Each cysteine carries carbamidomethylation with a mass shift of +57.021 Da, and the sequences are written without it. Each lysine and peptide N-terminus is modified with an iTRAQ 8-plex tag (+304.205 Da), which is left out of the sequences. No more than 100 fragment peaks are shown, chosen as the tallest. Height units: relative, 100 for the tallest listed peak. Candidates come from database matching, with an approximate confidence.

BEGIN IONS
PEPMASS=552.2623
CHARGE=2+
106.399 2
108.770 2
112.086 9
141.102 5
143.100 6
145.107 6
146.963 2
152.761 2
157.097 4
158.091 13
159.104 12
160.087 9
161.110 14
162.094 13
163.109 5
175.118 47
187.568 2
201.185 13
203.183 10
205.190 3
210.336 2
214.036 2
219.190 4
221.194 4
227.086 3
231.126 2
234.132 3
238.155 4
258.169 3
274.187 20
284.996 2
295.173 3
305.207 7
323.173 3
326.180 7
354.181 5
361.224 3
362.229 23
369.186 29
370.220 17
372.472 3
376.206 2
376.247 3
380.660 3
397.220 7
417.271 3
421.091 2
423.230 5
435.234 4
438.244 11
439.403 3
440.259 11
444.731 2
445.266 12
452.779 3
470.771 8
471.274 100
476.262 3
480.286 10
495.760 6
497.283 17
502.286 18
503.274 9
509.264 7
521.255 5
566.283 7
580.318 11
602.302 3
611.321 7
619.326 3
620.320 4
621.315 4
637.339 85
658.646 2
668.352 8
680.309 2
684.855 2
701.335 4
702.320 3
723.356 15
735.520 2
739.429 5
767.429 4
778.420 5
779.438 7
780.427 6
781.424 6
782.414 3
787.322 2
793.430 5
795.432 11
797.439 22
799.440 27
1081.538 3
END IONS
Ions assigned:
immonium R-NH3	112.086
y1-NH3	158.091
y1	175.118
y2	274.187
cleaved tag	305.207
b1	362.229
y4-H3PO4	440.259
b2-CH4SO	445.266
y5-H3PO4	497.283
b3-CH4SO	502.286
precursor-H3PO4^2	503.274
b2	509.264
b3	566.283
Top hit: GM(+15.99)GPS(+79.97)VR (prob. 98%)
Theoretical neutral mass: 1102.5149 Da; Precursor error: -4.4 ppm; Intensity explained: 24%; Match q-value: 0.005; Precursor neutral mass: 1102.510 Da

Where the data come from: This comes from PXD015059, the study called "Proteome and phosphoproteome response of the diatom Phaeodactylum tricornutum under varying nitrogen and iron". The sample is from Phaeodactylum tricornutum. The digesting enzyme was trypsin. Tandem mass spectra were obtained on LTQ Orbitrap Velos.